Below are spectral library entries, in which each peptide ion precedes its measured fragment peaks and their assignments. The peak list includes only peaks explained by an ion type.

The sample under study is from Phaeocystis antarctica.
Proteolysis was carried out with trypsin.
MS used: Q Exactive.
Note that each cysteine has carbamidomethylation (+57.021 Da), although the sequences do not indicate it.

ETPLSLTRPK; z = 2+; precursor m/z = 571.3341
84.045	257	imm(E-H2O)
84.081	374	imm(K-NH3)
86.097	999	imm(L/I)
102.055	324	a1
129.102	593	y1-H2O
130.086	155	y1-NH3
147.112	255	y1
203.102	216	a2
213.086	192	b2-H2O
226.154	101	y2-H2O
231.096	105	b2
244.165	226	y2
298.175	134	internal PLS
310.139	147	b3-H2O
447.279	93	y8-H2O 2+
456.286	603	y8 2+
501.314	134	y4
701.428	984	y6
814.513	278	y7
911.570	366	y8
P(correct): 0.99

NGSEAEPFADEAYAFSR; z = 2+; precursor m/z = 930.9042
136.075	73	imm(Y)
172.072	72	b2
175.119	84	y1
199.071	64	internal SE-H2O
201.087	79	internal EA
217.082	69	internal SE
241.094	88	b3-H2O
245.128	27	y2-NH3
259.104	30	b3
270.106	21	internal SEA-H2O
288.120	21	internal SEA
370.136	73	b4-H2O
388.148	21	b4
409.219	25	y3
431.188	26	a5
441.169	19	b5-H2O
459.184	18	b5
480.257	70	y4
570.215	25	b6-H2O
631.273	21	internal PFADEA
637.295	25	y11 2+
643.316	21	y5
714.355	57	y6
843.399	127	y7
958.424	82	y8
1029.454	94	y9
1176.541	72	y10
1256.550	27	y11-NH3
1273.583	999	y11
1384.614	55	y12-H2O
1402.639	127	y12
1473.668	122	y13
P(correct): 0.99

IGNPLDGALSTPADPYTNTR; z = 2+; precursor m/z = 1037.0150
175.118	55	y1
183.148	106	internal PL-CO
201.123	22	internal LS
211.143	24	internal PL
244.092	22	internal DGA
276.165	25	y2
285.156	43	b3
326.171	219	internal PLD
357.178	26	internal LDGA
382.206	37	b4
454.227	50	internal PLDGA
491.261	29	y4
567.314	40	internal PLDGAL
593.290	36	b6-NH3
610.317	40	b6
738.379	50	b8
751.371	999	y6
894.946	34	y17 2+
937.420	34	y8
1034.491	435	y9
1135.534	232	y10
1222.567	378	y11
1335.654	204	y12
1406.684	42	y13
1463.717	185	y14
1578.730	151	y15
P(correct): 0.99

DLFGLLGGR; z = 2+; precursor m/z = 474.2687
86.097	999	imm(L/I)
120.081	553	imm(F)
143.118	76	internal GL-CO
158.092	90	y1-NH3
171.112	27	internal GL
175.119	170	y1
201.123	248	a2
205.097	30	internal FG
229.118	96	b2
232.140	27	y2
289.161	71	y3
402.247	42	y4
515.330	29	y5
572.350	140	y6
P(correct): 0.99